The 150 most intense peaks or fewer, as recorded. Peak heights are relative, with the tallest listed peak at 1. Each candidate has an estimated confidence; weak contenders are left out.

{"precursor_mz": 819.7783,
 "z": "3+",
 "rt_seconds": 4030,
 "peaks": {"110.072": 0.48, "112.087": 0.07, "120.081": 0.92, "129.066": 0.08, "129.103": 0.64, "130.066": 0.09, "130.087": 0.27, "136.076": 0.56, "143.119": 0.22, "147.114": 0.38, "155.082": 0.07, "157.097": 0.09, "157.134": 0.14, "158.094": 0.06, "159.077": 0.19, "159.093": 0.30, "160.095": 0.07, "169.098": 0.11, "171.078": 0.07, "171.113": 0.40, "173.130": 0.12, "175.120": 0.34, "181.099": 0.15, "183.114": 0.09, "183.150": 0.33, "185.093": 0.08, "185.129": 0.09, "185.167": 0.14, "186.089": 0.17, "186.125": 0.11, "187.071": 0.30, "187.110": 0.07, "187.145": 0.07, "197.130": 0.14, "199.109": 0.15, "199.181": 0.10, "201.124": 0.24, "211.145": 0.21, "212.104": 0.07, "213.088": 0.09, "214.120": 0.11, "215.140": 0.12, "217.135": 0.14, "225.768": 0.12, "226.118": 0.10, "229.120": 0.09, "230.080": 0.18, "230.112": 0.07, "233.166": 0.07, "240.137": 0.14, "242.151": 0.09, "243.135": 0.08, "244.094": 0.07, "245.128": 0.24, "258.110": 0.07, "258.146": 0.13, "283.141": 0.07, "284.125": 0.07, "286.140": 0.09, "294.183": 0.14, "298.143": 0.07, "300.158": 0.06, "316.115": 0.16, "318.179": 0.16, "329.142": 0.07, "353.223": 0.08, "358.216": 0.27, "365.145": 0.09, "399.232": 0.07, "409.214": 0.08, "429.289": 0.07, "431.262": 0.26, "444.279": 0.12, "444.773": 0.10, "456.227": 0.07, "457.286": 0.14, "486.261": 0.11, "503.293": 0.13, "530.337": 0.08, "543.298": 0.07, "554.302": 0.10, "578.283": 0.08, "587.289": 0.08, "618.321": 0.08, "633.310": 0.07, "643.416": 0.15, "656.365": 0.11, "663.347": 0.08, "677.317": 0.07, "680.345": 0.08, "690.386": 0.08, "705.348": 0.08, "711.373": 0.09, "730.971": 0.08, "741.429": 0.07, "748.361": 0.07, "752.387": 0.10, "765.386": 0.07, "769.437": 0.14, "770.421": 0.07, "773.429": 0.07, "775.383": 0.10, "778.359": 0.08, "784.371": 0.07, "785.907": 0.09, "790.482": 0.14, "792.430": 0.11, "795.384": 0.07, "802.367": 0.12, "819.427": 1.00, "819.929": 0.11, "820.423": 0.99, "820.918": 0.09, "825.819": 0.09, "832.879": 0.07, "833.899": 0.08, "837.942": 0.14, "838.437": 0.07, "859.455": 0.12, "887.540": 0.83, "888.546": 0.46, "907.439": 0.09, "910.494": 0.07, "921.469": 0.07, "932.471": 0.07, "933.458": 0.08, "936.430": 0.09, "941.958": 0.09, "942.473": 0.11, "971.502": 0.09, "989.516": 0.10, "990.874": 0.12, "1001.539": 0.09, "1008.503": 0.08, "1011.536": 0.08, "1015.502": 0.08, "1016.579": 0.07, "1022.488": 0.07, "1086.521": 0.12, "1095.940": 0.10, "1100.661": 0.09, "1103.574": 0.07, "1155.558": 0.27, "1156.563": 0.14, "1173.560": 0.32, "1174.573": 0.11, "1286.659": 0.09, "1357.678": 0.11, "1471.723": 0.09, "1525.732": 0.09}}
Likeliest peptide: KELDGLLSDDSLANVPFLVLGNK
Assignment confidence: 0.99
Formula: C110H181N27O36 | Monoisotopic mass: 2456.3163 Da | Precursor error: -1.3 ppm | Share of listed intensity explained: 33% | Cleavages seen: 17 of 22 | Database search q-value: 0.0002 | Observed mass: 2456.313 Da
Peak identities: immonium F at 120.081; y1-H2O at 129.103; y1-NH3 at 130.087; y1 at 147.114; b2-H2O at 240.137; b2 at 258.146; int. LDG at 286.140; y3 at 318.179; b3-H2O at 353.223; int. PFL at 358.216; y4 at 431.262; y8(2+) at 444.279; int. VPFL at 457.286; b4 at 486.261; y5 at 530.337; b11-H2O(2+) at 578.283; b11(2+) at 587.289; y6 at 643.416; b6 at 656.365; b7 at 769.437; b15(2+) at 785.907; y7 at 790.482; y15-H2O(2+) at 792.430; y8 at 887.540; y8+i at 888.546; b9 at 971.502; b10 at 1086.521; y10 at 1100.661; b11-H2O at 1155.558; b11-H2O+i at 1156.563; b11 at 1173.560; b11+i at 1174.573; b12 at 1286.659; b13 at 1357.678; b14 at 1471.723

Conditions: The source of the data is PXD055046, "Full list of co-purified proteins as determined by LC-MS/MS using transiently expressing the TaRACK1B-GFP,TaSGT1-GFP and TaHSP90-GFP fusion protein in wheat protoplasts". The sample originates from Triticum aestivum. Experimental condition: material: protoplasts; genotype: transient expression of TaSGT1-GFP; treatment: bait TaSGT1-GFP; time: 16 h after transfection; extract: immunoprecipitation eluate. The proteins had been digested by trypsin. Tandem mass spectra were obtained by HCD.